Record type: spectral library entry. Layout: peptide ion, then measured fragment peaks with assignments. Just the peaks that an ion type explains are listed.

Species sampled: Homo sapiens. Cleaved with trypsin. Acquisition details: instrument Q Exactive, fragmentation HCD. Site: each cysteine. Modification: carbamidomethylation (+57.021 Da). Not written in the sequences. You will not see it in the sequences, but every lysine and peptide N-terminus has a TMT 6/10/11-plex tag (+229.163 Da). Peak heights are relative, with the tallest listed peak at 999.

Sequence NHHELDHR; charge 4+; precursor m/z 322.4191
[156.59, 274] y2^2
[158.09, 40] y1-NH3
[175.12, 746] y1
[230.17, 568] tag ion
[239.11, 68] HE-CO internal
[249.10, 170] HE-H2O internal
[267.11, 248] HE internal
[269.47, 61] y6^3
[275.12, 48] HH internal
[294.17, 39] y2-H2O
[295.15, 67] y2-NH3
[309.67, 96] b3^2
[312.18, 999] y2
[316.22, 259] a1
[344.21, 785] b1
[374.19, 161] b4^2
[453.28, 274] a2
[464.25, 236] b2-NH3
[481.27, 547] b2
[495.22, 74] HELD internal
[540.29, 52] y4
Est. probability: 99%

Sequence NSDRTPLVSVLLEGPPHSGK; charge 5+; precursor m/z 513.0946
[155.08, 156] GP internal
[199.18, 84] LL-CO internal
[207.12, 68] PH-CO internal
[215.14, 73] LE-CO internal
[225.10, 29] HS internal
[227.17, 34] LL internal
[230.17, 379] tag ion
[235.12, 128] PH internal
[243.13, 37] LE internal
[252.13, 27] GPP internal
[300.16, 26] LEG internal
[320.19, 152] y4-H2O^2
[329.20, 143] y4^2
[351.69, 42] b4^2
[368.72, 32] y5-H2O^2
[376.28, 292] y1
[377.72, 165] y5^2
[389.19, 34] GPPH internal
[402.21, 177] b5^2
[417.24, 27] y6-H2O^2
[426.25, 482] y6^2
[433.30, 410] y2
[445.76, 27] y7-H2O^2
[454.76, 503] y7^2
[502.32, 41] y3-H2O
[507.28, 510] b7^2
[510.28, 282] y8-H2O^2
[519.28, 153] y8^2
[520.33, 721] y3
[546.27, 86] b3
[556.82, 374] b8^2
[575.82, 223] y9^2
[591.33, 891] b9-H2O^2
[600.33, 999] b9^2
[632.36, 84] y10^2
[639.38, 30] y4-H2O
[640.86, 192] b10-H2O^2
[649.87, 435] b10^2
[657.39, 259] y4
[706.41, 322] b11^2
[754.44, 582] y5
[786.39, 43] b5-NH3
[1199.66, 100] b9
[1298.72, 26] b10
Est. probability: 99%

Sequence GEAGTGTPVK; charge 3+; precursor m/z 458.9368
[141.07, 60] GT-H2O internal
[159.08, 58] GT internal
[169.13, 171] PV-CO internal
[197.13, 37] PV internal
[201.09, 31] EA internal
[230.17, 407] tag ion
[259.20, 11] a1
[286.70, 191] y3^2
[287.19, 45] b1
[356.73, 15] y5-H2O^2
[359.25, 15] y1-NH3
[376.28, 999] y1
[388.24, 89] a2
[416.23, 287] b2
[469.26, 38] b3-H2O
[475.34, 557] y2
[487.27, 213] b3
[516.30, 34] a4
[526.28, 16] b4-H2O
[544.29, 338] b4
[572.40, 529] y3
[617.35, 157] a5
[627.33, 63] b5-H2O
[645.34, 172] b5
[674.37, 46] a6
[684.35, 41] b6-H2O
[702.36, 295] b6
[712.45, 14] y5-H2O
[730.47, 12] y5
[775.42, 118] a7
[785.40, 56] b7-H2O
[803.41, 39] b7
Est. probability: 99%

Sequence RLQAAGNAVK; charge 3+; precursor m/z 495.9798
[172.07, 49] GN internal
[193.64, 50] b1^2
[230.17, 656] tag ion
[243.11, 78] AGN internal
[305.70, 134] b3-NH3^2
[314.21, 87] b3^2
[341.22, 95] b4-NH3^2
[349.73, 86] b4^2
[358.27, 58] y1-H2O
[376.28, 999] y1
[385.25, 92] b5^2
[413.76, 168] b6^2
[470.78, 584] b7^2
[475.34, 404] y2
[482.33, 120] b2-NH3
[490.31, 173] prec-NH3^3
[499.36, 139] b2
[506.30, 175] b8^2
[546.38, 227] y3
[555.83, 77] b9^2
[610.39, 259] b3-NH3
[660.42, 85] y4
[670.46, 54] a4
[681.42, 217] b4-NH3
[698.45, 58] b4
[717.45, 157] y5
[752.46, 88] b5-NH3
[788.48, 50] y6
[809.48, 95] b6-NH3
[826.51, 92] b6
[912.56, 51] a7
[940.55, 117] b7
[983.60, 199] a8
[994.57, 26] b8-NH3
[1011.59, 131] b8
Est. probability: 99%

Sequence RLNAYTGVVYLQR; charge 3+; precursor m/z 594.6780
[136.08, 999] imm. Y
[157.10, 43] GV internal
[158.09, 124] y1-NH3
[159.08, 39] TG internal
[175.12, 587] y1
[230.17, 684] tag ion
[235.14, 61] VY-CO internal
[242.15, 45] LQ internal
[258.14, 104] TGV internal
[263.14, 95] VY internal
[286.15, 157] y2-NH3
[303.18, 43] y2
[307.20, 170] b3^2
[342.72, 170] b4^2
[357.21, 48] TGVV internal
[399.23, 139] y3-NH3
[416.26, 215] y3
[424.25, 142] b5^2
[474.78, 56] b6^2
[482.33, 38] b2-NH3
[494.28, 48] b7-H2O^2
[503.29, 518] b7^2
[552.82, 550] b8^2
[562.30, 129] y4-NH3
[579.32, 553] y4
[589.01, 36] prec-NH3^3
[596.37, 344] b3-NH3
[602.36, 471] b9^2
[613.40, 44] b3
[656.44, 119] a4
[667.41, 303] b4-NH3
[678.39, 455] y5
[683.89, 114] b10^2
[684.44, 97] b4
[777.46, 115] y6
[830.47, 50] b5-NH3
[834.48, 424] y7
[847.50, 53] b5
[935.53, 355] y8
[988.54, 54] b7-NH3
[1005.57, 229] b7
[1076.64, 119] a8
[1098.59, 105] y9
[1104.64, 150] b8
[1203.70, 100] b9
[1396.76, 40] y12
Est. probability: 99%